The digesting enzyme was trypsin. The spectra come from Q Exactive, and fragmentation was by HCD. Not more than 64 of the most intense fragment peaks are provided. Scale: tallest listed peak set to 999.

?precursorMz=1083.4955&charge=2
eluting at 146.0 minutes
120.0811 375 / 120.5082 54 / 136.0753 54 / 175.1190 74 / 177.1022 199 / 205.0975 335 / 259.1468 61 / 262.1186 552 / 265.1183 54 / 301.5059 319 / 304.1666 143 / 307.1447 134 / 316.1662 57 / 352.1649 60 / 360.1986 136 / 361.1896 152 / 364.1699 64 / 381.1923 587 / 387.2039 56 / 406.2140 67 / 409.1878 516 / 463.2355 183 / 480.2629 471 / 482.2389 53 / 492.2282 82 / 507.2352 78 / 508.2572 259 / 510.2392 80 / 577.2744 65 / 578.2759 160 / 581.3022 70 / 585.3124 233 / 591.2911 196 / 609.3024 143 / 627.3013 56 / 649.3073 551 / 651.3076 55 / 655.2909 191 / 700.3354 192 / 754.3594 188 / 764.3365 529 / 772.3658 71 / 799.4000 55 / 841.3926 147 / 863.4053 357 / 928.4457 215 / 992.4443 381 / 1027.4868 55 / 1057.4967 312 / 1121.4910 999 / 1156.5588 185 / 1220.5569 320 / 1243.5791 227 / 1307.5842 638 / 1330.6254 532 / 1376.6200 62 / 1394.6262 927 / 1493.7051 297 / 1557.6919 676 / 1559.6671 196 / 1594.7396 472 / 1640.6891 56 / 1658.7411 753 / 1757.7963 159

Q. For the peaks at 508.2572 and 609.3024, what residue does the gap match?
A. Spacing 101.0452 -> threonine (T), residue mass 101.0477.

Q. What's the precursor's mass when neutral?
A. 2164.976 Da [(m/z − 1.00728) × 2].

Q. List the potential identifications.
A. GFGFVTYSSVEEVDAAM[Oxidation]NAR (prob. 99%)

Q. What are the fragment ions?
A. [(120.08, "imm. F"), (136.08, "imm. Y"), (175.12, "y1"), (177.10, "a2"), (205.10, "b2"), (262.12, "b3"), (265.12, "int TY"), (304.17, "int GFV"), (352.16, "int FGF"), (360.20, "y3"), (381.19, "a4"), (409.19, "b4"), (480.26, "a5"), (507.24, "y4"), (508.26, "b5"), (578.28, "y5"), (585.31, "y6-CH4SO"), (591.29, "b6-H2O"), (609.30, "b6"), (649.31, "y6"), (700.34, "y7-CH4SO"), (754.36, "b7-H2O"), (764.34, "y7"), (772.37, "b7"), (841.39, "b8-H2O"), (863.41, "y8"), (928.45, "y9-CH4SO"), (992.44, "y9"), (1027.49, "b10-H2O"), (1057.50, "y10-CH4SO"), (1121.49, "y10"), (1156.56, "y11-CH4SO"), (1220.56, "y11"), (1307.58, "y12"), (1330.63, "y13-CH4SO"), (1376.62, "y13-H2O"), (1394.63, "y13"), (1557.69, "y14"), (1594.74, "y15-CH4SO"), (1658.74, "y15"), (1757.80, "y16")]

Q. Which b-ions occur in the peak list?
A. b2, b3, b4, b5, b6 and b7.

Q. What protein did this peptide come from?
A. Heteroous nuclear ribonucleoprotein A1 (HNRNPA1, A0A8V0ZRC6, Gallus gallus), residues 56 to 75 (not unique: other genes encoding it, 1).

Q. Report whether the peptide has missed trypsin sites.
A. None.